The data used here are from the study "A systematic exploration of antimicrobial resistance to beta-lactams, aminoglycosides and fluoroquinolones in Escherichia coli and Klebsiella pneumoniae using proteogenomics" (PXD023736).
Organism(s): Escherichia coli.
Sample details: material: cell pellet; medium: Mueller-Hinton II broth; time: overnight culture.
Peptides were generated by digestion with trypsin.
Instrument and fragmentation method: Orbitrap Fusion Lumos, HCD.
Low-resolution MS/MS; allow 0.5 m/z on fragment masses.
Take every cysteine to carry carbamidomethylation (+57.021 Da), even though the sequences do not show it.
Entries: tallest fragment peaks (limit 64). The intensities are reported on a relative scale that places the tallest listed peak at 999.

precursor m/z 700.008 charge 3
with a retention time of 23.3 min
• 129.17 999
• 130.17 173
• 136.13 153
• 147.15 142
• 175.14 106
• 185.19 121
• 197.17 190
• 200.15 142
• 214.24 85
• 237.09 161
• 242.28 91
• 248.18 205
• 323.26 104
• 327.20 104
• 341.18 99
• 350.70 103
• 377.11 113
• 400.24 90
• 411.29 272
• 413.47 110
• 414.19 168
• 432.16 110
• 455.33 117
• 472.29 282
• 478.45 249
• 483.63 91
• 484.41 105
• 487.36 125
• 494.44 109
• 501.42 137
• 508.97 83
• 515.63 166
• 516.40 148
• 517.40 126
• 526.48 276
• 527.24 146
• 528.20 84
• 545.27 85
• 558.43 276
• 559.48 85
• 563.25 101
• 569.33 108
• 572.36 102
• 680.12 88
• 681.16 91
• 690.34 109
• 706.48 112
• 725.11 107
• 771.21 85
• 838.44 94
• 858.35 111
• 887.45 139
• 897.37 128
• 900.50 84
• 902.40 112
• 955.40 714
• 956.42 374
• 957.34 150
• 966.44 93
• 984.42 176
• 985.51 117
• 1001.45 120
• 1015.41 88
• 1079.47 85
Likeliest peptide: KISVM[Oxidation]GHGM[Oxidation]GIPSCSIYTK
Reliability: high
Calculated monoisotopic mass: 2097.0057 Da
Bonds covered: 8 of 18
Protein: Purine nucleoside phosphorylase DeoD-type (deoD, P0ABP9)
Position in protein: 57-75
Taxon: Escherichia coli
Observed mass: 2097.002 Da
Fragment matches:
129.17: y1-H2O
955.40: y8
956.42: y8 iso1
411.29: y3
478.45: y8++ or b9-H2O++
248.18: y2
136.13: immonium Y
147.15: y1
487.36: b9++
858.35: y7
572.36: b11++
242.28: b2
771.21: y6
214.24: a2